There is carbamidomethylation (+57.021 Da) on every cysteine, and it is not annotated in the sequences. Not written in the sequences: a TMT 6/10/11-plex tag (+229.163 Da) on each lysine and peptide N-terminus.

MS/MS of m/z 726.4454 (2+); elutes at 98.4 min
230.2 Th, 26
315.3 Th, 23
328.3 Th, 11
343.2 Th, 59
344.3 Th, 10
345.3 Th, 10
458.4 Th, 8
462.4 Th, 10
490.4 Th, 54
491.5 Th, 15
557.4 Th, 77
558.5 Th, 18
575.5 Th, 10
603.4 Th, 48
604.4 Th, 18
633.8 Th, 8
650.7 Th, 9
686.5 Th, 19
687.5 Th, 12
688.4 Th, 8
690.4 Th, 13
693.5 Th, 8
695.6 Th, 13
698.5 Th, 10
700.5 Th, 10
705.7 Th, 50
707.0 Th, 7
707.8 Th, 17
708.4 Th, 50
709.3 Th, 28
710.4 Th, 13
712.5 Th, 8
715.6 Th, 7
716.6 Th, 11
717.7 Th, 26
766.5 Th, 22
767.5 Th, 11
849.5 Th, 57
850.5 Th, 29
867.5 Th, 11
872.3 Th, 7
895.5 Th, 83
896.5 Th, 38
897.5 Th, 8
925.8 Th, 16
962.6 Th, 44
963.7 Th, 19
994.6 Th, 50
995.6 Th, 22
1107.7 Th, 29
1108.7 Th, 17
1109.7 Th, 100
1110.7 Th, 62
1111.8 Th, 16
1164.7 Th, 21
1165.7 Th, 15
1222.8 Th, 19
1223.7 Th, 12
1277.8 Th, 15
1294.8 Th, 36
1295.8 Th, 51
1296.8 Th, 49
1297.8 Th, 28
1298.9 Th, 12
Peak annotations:
y9+ 1109.7
b5+ 895.5
y5+ 557.4
y9+ isotope 1110.7
b1+ 343.2
y7+ 849.5
b2+ 490.4
b6+ 994.6
b3+ 603.4
y8+ 962.6
b5+ isotope 896.5
y7+ isotope 850.5
b7+ 1107.7
parent-H2O++ 717.7
a1+ 315.3
b6+ isotope 995.6
b4+ 766.5
b8+ 1164.7
y6+ 686.5
y8+ isotope 963.7
b3+ isotope 604.4
y5+ isotope 558.5
b7+ isotope 1108.7
b2+ isotope 491.5
b9+ 1277.8
b8+ isotope 1165.7
y3-NH3+ 328.3
a5+ 867.5
b4+ isotope 767.5
y3+ 345.3
a2+ 462.4
a3+ 575.5
y4+ 458.4
Candidates, best first:
- LFIYEVIGLR (prob. 99%)
Modifications: only the fixed ones
Formula: C68[13C]4H115N14[15N]O16
Mass error: +0.8 ppm
Explained intensity: 65%
Cleavages seen: 9 of 9
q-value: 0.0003
Source protein: Ferredoxin--NADP reductase (Synpcc7942_0978, Q31PL1)
Position in protein: 19-28
Taxon: Synechococcus elongatus
Order not shown by the fragments: none

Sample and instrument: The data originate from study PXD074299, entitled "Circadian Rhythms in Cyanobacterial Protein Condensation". Material from Synechococcus elongatus PCC 7942 = FACHB-805 was analysed. The study asks how the circadian clock controls glycogen metabolism in the cyanobacterium Synechococcus elongatus PCC 7942, focusing on rhythmic condensation of glycogen synthase GlgA. Cells collected at dawn and dusk were separated into insoluble pellet and soluble supernatant fractions, and their proteomes were compared by TMT-labelled quantitative proteomics. The sample: strain: PCC 7942; time: dawn; extract: insoluble pellet fraction. The sample was digested using trypsin. These are CID spectra acquired on Orbitrap Fusion Lumos. Fragment m/z values are accurate only to about 0.5.